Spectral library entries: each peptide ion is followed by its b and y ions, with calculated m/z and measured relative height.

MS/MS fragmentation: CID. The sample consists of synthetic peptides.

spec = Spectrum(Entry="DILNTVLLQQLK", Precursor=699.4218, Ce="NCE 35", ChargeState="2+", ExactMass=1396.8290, data=[(1251.7307, 0.210, "b11"), (1169.7252, 0.070, "y10"), (1138.6466, 0.070, "b10"), (1056.6411, 0.240, "y9"), (1010.5881, 0.150, "b9"), (942.5983, 0.220, "y8"), (882.5295, 0.350, "b8"), (841.5505, 0.310, "y7"), (769.4454, 0.190, "b7"), (742.4822, 1.000, "y6"), (656.3614, 0.400, "b6"), (641.9083, 0.020, "y11²⁺"), (629.3981, 0.530, "y5"), (585.3663, 0.280, "y10²⁺"), (557.2930, 0.160, "b5"), (528.8242, 0.020, "y9²⁺"), (516.3140, 0.540, "y4"), (456.2453, 0.060, "b4"), (388.2554, 0.210, "y3"), (371.7447, 0.080, "y6²⁺"), (342.2024, 0.080, "b3"), (260.1969, 0.040, "y2"), (229.1183, 0.060, "b2")])

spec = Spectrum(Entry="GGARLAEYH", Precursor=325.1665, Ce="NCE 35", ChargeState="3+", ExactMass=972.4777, data=[(526.3096, 0.020, "b6"), (519.2198, 0.070, "y4"), (458.7354, 0.130, "y8²⁺"), (455.2725, 0.030, "b5"), (448.1827, 0.220, "y3"), (430.2247, 1.000, "y7²⁺"), (394.7061, 0.090, "y6²⁺"), (342.1884, 0.080, "b4"), (319.1401, 0.060, "y2"), (316.6556, 0.020, "y5²⁺"), (263.6584, 0.270, "b6²⁺"), (260.1135, 0.050, "y4²⁺"), (228.1399, 0.060, "b5²⁺"), (186.0873, 0.020, "b3"), (171.5979, 0.020, "b4²⁺"), (156.0768, 0.030, "y1"), (115.0502, 0.080, "b2")])

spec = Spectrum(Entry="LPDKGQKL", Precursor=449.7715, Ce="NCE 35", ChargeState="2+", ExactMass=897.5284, data=[(785.4516, 0.130, "y7"), (767.4410, 0.020, "b7"), (688.3988, 0.110, "y6"), (639.3461, 0.070, "b6"), (573.3719, 0.090, "y5"), (393.2294, 1.000, "y7²⁺"), (384.2242, 0.480, "b7²⁺"), (344.7030, 0.080, "y6²⁺"), (326.1711, 0.060, "b3"), (260.1969, 0.040, "y2"), (211.1441, 0.030, "b2")])

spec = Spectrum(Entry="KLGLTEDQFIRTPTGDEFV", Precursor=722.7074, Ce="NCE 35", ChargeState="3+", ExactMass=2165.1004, data=[(1025.0181, 0.540, "b18²⁺"), (1021.4949, 0.020, "y9"), (951.4838, 1.000, "b17²⁺"), (886.9625, 0.090, "b16²⁺"), (865.3938, 0.040, "y8"), (829.4490, 0.020, "b15²⁺"), (800.9383, 0.060, "b14²⁺"), (764.3461, 0.030, "y7"), (757.4091, 0.010, "b7"), (705.3566, 0.020, "y12²⁺"), (701.8881, 0.120, "b12²⁺"), (651.3643, 0.130, "b11²⁺"), (573.3137, 0.020, "b10²⁺"), (516.7717, 0.020, "b9²⁺"), (265.1547, 0.030, "y2")])

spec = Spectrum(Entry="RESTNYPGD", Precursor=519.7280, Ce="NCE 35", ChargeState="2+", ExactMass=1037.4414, data=[(753.3050, 0.020, "y7"), (751.3369, 1.000, "b6"), (588.2736, 0.050, "b5"), (474.2307, 0.030, "b4"), (453.2092, 0.040, "b8²⁺"), (451.1823, 0.040, "y4"), (424.6985, 0.060, "b7²⁺"), (376.1721, 0.010, "b6²⁺"), (288.1190, 0.860, "y3")])

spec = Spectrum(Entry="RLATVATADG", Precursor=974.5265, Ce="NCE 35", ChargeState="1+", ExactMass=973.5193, data=[(899.4945, 1.000, "b9"), (784.4676, 0.030, "b8"), (612.3828, 0.010, "b6"), (541.3456, 0.010, "b5")])